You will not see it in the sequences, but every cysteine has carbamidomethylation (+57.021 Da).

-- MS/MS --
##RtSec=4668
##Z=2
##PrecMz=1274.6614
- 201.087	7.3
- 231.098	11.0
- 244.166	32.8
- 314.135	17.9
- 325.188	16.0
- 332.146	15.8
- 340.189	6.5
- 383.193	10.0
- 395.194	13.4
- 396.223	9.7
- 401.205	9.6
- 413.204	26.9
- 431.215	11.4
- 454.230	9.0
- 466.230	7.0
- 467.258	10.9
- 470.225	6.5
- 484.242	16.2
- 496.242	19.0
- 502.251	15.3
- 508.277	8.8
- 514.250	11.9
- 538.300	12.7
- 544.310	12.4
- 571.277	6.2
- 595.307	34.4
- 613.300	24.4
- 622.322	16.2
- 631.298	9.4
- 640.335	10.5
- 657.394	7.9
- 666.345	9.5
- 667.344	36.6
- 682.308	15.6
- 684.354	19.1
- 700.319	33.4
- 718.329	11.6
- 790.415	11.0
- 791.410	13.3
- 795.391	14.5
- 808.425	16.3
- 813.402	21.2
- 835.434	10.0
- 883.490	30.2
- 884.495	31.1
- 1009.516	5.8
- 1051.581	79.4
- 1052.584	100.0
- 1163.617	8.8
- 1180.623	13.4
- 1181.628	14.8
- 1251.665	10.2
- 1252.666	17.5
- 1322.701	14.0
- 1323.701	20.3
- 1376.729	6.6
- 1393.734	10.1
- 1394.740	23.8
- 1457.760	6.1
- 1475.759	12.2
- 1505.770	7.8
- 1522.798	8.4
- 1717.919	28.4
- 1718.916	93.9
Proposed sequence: TETVAESIPVQAAAEPAPEINSVPK 0.99
Mods: none | Calculated mass: 2547.3068 Da | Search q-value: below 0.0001 | Protein match: Rhodanese-like domain-containing protein 4 (KIW84_045442, A0A9D5ARR1) | Residues: 433-457
Annotation:
- 231.098: b2
- 244.166: y2
- 314.135: b3-H2O
- 325.188: int. PVQ
- 332.146: b3
- 340.189: int. PEI
- 395.194: int. EPAP
- 396.223: int. PVQA
- 401.205: int. ETVA
- 413.204: b4-H2O
- 431.215: b4
- 454.230: int. PEIN
- 484.242: b5-H2O
- 502.251: b5
- 508.277: int. PAPEI
- 538.300: int. PVQAAA
- 544.310: y5
- 622.322: int. PAPEIN
- 631.298: b6
- 640.335: int. PEINSV
- 657.394: y6
- 700.319: b7-H2O
- 718.329: b7
- 813.402: b8-H2O
- 883.490: y8
- 884.495: y8 13C
- 1009.516: b10-H2O
- 1051.581: y10
- 1052.584: y10 13C
- 1180.623: y11
- 1181.628: y11 13C
- 1251.665: y12
- 1322.701: y13
- 1323.701: y13 13C
- 1393.734: y14
- 1717.919: y17

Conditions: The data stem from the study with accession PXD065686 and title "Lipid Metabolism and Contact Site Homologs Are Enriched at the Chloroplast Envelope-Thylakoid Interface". The sample derives from Lathyrus oleraceus. Conditions of this sample: material: chloroplast membrane fraction; extract: sucrose gradient membrane fraction, in-gel tryptic digest. Enzyme: trypsin. The data come from Orbitrap Eclipse.